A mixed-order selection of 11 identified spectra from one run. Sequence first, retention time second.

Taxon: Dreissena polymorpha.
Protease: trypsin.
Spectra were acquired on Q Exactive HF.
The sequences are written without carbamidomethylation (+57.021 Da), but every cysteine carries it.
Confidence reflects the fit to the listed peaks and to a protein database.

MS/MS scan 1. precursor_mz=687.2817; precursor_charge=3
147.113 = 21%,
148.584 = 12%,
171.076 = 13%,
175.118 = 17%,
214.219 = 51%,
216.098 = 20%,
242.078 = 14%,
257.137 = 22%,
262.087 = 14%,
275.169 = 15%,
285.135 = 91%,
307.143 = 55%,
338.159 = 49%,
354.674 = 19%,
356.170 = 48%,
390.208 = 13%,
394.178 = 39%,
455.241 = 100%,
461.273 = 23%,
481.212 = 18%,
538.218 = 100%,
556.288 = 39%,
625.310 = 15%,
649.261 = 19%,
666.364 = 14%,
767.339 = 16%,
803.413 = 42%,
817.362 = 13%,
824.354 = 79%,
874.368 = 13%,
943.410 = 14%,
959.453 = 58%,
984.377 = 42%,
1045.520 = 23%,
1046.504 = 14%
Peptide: HFAVTCTGSDCGTQGSSCK
Reliability: 99%
Explained peaks: {"147.113": "y1", "257.137": "a2", "262.087": "TC internal", "285.135": "b2", "307.143": "y2", "338.159": "b3-H2O", "356.170": "b3", "394.178": "y3", "455.241": "b4", "481.212": "y4", "556.288": "b5", "649.261": "y6-NH3", "767.339": "y7", "817.362": "b7", "824.354": "y8", "943.410": "b9-H2O", "984.377": "y9"}
Retention time: 26.3 min

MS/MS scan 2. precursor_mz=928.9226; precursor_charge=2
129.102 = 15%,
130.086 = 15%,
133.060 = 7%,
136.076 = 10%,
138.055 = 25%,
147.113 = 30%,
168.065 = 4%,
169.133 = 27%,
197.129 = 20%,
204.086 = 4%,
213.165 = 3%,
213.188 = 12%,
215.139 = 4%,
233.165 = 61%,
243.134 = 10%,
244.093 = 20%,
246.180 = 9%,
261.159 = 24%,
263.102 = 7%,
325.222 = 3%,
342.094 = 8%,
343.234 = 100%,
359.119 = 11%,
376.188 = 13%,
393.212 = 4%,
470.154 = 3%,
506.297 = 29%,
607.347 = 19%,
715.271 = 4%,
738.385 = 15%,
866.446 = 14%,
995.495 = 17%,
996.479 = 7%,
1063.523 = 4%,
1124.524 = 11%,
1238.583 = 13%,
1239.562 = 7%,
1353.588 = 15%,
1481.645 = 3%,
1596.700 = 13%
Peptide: LFDQDNEEQMTYPVK
Reliability: 99%
Explained peaks: {"129.102": "y1-H2O", "130.086": "y1-NH3", "136.076": "immonium Y", "147.113": "y1", "169.133": "PV-CO internal", "197.129": "PV internal", "233.165": "a2", "244.093": "DQ internal", "246.180": "y2", "261.159": "b2", "263.102": "FD internal", "325.222": "y3-H2O", "343.234": "y3", "359.119": "DQD internal", "376.188": "b3", "506.297": "y4", "607.347": "y5", "738.385": "y6", "866.446": "y7", "995.495": "y8", "1124.524": "y9", "1238.583": "y10", "1353.588": "y11", "1481.645": "y12", "1596.700": "y13"}
Retention time: 61.8 min

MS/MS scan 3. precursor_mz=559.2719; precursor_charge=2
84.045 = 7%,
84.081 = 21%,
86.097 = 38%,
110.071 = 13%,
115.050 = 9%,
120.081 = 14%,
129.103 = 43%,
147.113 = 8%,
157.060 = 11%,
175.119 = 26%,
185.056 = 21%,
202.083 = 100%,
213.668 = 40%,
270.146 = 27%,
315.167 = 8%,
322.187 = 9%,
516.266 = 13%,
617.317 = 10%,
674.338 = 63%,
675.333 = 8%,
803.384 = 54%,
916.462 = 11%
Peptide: SNLEGTGHFR
Reliability: 99%
Explained peaks: {"84.045": "immonium E-H2O", "86.097": "immonium L/I", "110.071": "immonium H", "120.081": "immonium F", "175.119": "y1", "185.056": "b2-NH3", "202.083": "b2", "315.167": "b3", "322.187": "y2", "516.266": "y4", "617.317": "y5", "674.338": "y6", "803.384": "y7", "916.462": "y8"}
Retention time: 23.6 min

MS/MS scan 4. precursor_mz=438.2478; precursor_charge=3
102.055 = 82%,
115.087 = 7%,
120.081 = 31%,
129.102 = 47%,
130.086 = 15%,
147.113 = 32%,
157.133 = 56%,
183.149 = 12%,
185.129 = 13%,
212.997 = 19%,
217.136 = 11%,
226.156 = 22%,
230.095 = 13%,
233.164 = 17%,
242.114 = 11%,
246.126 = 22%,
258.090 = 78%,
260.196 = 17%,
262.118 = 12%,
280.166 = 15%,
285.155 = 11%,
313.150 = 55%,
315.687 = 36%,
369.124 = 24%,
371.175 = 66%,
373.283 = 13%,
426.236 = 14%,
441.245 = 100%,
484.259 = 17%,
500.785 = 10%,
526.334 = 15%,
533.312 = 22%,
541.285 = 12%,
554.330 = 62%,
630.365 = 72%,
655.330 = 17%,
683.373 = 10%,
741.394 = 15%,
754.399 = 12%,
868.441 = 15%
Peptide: KPSGAIEPCILK
Reliability: 99%
Explained peaks: {"102.055": "immonium E", "129.102": "y1-H2O", "130.086": "y1-NH3", "147.113": "y1", "226.156": "b2", "242.114": "PSG internal", "260.196": "y2", "313.150": "PSGA internal", "315.687": "y5^2", "371.175": "PCI internal", "373.283": "y3", "426.236": "PSGAI internal", "441.245": "b5", "484.259": "PCIL internal", "500.785": "y9^2", "526.334": "a6", "533.312": "y4", "554.330": "b6", "630.365": "y5", "683.373": "b7", "741.394": "y6-H2O"}
Retention time: 39.9 min

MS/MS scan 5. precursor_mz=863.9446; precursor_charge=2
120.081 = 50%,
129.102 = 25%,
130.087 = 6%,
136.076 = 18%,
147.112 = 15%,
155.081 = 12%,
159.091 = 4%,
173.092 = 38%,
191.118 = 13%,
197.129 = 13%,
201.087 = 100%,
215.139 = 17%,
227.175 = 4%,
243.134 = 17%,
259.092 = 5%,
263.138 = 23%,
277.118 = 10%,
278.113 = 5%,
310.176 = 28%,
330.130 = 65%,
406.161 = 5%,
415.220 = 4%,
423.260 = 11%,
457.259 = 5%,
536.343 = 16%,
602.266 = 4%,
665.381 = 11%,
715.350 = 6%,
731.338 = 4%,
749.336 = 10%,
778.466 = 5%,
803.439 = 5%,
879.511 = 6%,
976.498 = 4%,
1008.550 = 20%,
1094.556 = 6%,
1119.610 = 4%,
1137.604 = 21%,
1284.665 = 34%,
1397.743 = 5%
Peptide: AEEIFEETLELIYK
Reliability: 99%
Explained peaks: {"120.081": "immonium F", "129.102": "y1-H2O", "130.087": "y1-NH3", "136.076": "immonium Y", "147.112": "y1", "173.092": "a2", "197.129": "TL-H2O internal", "201.087": "b2", "215.139": "TL internal", "227.175": "LI internal", "243.134": "EI internal", "259.092": "EE internal", "277.118": "FE internal", "310.176": "y2", "330.130": "b3", "406.161": "FEE internal", "423.260": "y3", "536.343": "y4", "665.381": "y5", "778.466": "y6", "879.511": "y7", "1008.550": "y8", "1119.610": "y9-H2O", "1137.604": "y9", "1284.665": "y10", "1397.743": "y11"}
Retention time: 88.7 min

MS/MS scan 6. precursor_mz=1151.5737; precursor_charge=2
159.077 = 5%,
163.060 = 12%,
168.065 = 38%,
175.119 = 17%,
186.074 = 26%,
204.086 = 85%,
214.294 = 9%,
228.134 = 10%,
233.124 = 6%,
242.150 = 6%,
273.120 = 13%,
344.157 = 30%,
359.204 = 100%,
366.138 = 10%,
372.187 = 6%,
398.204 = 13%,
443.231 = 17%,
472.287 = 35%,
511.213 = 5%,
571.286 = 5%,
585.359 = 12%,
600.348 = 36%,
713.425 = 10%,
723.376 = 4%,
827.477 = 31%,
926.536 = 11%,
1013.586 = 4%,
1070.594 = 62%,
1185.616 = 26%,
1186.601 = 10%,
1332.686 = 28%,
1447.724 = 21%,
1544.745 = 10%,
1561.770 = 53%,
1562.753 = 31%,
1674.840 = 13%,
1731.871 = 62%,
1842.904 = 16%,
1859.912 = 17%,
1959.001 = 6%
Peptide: ASGQVQGLNDFDGSVNIQLPSR
Reliability: 99%
Explained peaks: {"159.077": "b2", "175.119": "y1", "228.134": "QV internal", "242.150": "IQ internal", "273.120": "SGQ internal", "344.157": "b4", "359.204": "y3", "372.187": "SGQV internal", "443.231": "b5", "472.287": "y4", "571.286": "b6", "600.348": "y5", "713.425": "y6", "723.376": "b8-H2O", "827.477": "y7", "926.536": "y8", "1013.586": "y9", "1070.594": "y10", "1185.616": "y11", "1332.686": "y12", "1447.724": "y13", "1544.745": "y14-NH3", "1561.770": "y14", "1674.840": "y15", "1731.871": "y16", "1842.904": "y17-NH3", "1859.912": "y17", "1959.001": "y18"}
Retention time: 75.5 min

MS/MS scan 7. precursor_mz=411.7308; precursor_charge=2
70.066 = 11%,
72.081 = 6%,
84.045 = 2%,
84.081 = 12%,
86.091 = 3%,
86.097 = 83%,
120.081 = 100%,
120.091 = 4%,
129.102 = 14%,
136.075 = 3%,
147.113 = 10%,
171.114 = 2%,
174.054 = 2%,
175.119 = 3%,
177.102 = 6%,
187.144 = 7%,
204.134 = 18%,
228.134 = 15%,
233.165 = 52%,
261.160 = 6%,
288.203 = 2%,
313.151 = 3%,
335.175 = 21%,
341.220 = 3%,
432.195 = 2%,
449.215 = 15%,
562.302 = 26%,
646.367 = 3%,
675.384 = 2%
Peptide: FIINMGK
Reliability: 99%
Explained peaks: {"84.081": "immonium K-NH3", "86.097": "immonium L/I", "120.081": "immonium F", "129.102": "y1-H2O", "147.113": "y1", "204.134": "y2", "228.134": "IN internal", "233.165": "a2", "261.160": "b2", "335.175": "y3", "341.220": "IIN internal", "432.195": "y4-NH3", "449.215": "y4", "562.302": "y5", "675.384": "y6"}
Retention time: 56.9 min

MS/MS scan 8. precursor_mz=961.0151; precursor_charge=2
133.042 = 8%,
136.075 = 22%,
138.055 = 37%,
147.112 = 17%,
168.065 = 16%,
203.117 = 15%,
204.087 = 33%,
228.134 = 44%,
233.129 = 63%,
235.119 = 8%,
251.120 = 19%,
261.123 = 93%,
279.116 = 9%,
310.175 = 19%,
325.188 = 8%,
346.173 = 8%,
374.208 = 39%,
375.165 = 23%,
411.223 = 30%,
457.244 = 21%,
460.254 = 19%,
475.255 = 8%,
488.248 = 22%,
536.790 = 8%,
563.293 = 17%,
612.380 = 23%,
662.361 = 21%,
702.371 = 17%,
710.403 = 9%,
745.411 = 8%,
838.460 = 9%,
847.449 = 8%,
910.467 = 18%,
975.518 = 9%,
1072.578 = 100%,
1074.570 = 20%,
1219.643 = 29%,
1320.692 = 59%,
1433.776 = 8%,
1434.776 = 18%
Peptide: INPYITFPHQTVVTYK
Reliability: 99%
Explained peaks: {"136.075": "immonium Y", "147.112": "y1", "228.134": "b2", "233.129": "PY-CO internal", "235.119": "PH internal", "261.123": "PY internal", "310.175": "y2", "325.188": "b3", "346.173": "TFP internal", "374.208": "PYI internal", "375.165": "NPY internal", "411.223": "y3", "460.254": "a4", "475.255": "PYIT internal", "488.248": "b4", "536.790": "y9^2", "563.293": "PHQTV internal", "662.361": "PHQTVV internal", "710.403": "y6", "838.460": "y7", "847.449": "y14^2", "975.518": "y8", "1072.578": "y9", "1219.643": "y10", "1320.692": "y11", "1433.776": "y12"}
Retention time: 63.5 min

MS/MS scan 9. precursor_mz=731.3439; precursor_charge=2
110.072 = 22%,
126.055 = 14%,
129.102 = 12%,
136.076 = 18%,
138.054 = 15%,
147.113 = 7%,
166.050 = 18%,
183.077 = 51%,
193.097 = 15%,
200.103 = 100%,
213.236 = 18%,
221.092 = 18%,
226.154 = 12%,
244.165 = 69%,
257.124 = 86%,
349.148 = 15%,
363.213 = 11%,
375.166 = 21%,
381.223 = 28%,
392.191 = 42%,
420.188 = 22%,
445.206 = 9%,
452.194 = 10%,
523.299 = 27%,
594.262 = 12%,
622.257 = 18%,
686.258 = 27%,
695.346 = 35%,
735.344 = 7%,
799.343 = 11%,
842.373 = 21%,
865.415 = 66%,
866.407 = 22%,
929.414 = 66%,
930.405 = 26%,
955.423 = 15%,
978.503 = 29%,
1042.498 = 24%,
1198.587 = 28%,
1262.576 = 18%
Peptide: AQGYISM[+15.9949]GDAAHPK
Reliability: 99%
Explained peaks: {"110.072": "immonium H", "129.102": "y1-H2O", "136.076": "immonium Y", "147.113": "y1", "183.077": "b2-NH3", "193.097": "GY-CO internal", "200.103": "b2", "221.092": "GY internal", "226.154": "y2-H2O", "244.165": "y2", "257.124": "b3", "349.148": "QGY internal", "363.213": "y3-H2O", "381.223": "y3", "392.191": "a4", "420.188": "b4", "523.299": "y5", "695.346": "y7", "865.415": "y9-CH4SO", "929.414": "y9", "978.503": "y10-CH4SO", "1042.498": "y10", "1198.587": "y12-CH4SO", "1262.576": "y12"}
Retention time: 22.8 min

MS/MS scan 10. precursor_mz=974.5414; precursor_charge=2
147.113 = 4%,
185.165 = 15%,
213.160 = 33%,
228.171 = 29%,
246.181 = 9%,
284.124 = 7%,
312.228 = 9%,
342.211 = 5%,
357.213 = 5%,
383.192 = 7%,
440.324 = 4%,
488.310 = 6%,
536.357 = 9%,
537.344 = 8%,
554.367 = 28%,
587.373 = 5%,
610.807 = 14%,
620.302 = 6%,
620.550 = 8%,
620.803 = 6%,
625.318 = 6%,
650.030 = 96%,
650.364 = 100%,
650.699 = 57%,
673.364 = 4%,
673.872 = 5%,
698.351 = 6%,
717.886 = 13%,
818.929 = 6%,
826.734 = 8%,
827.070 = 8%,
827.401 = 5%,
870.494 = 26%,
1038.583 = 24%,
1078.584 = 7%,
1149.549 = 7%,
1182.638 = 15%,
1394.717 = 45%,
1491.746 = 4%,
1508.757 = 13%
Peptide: VIVKNPDGSPAPGEVIEVK
Reliability: 99%
Explained peaks: {"147.113": "y1", "185.165": "a2", "213.160": "b2", "228.171": "y2-H2O", "246.181": "y2", "284.124": "PGE internal", "312.228": "b3", "357.213": "y3-H2O", "383.192": "PGEV internal", "440.324": "b4", "488.310": "y4", "536.357": "b5-H2O", "537.344": "b5-NH3", "554.367": "b5", "587.373": "y5", "625.318": "PGEVIE internal", "818.929": "y16^2", "870.494": "y8", "1038.583": "y10", "1078.584": "b11", "1182.638": "y12", "1394.717": "y14", "1491.746": "y15-NH3", "1508.757": "y15"}
Retention time: 49.5 min

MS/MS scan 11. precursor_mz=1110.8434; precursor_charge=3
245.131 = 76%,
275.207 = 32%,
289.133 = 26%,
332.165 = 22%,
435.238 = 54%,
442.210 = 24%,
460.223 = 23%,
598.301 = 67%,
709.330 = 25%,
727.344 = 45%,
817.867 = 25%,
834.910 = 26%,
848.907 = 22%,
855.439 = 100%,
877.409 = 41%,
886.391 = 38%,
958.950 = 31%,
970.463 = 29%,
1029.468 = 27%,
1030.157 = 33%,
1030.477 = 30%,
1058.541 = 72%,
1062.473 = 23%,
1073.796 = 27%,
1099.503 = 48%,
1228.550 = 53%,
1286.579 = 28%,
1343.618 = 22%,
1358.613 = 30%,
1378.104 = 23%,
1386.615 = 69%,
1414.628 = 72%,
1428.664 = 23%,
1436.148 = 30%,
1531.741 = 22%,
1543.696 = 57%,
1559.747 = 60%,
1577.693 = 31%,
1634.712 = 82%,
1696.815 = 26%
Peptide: LMSQVSNAARPWSMHGYWEEDKEYCKK
Reliability: 99%
Explained peaks: {"245.131": "b2", "275.207": "y2", "289.133": "CK internal", "332.165": "b3", "435.238": "y3", "442.210": "b4-H2O", "460.223": "b4", "598.301": "y4", "709.330": "y5-H2O", "727.344": "y5", "817.867": "y12^2", "848.907": "b15^2", "855.439": "y6", "877.409": "b16^2", "886.391": "y13^2", "958.950": "b17^2", "970.463": "y7", "1029.468": "y25^3", "1058.541": "b10", "1099.503": "y8", "1228.550": "y9", "1378.104": "y22-NH3^2", "1386.615": "y22^2", "1414.628": "y10", "1436.148": "y23^2", "1531.741": "a14", "1543.696": "y25^2", "1559.747": "b14", "1577.693": "y11", "1634.712": "y12", "1696.815": "b15"}
Retention time: 51.2 min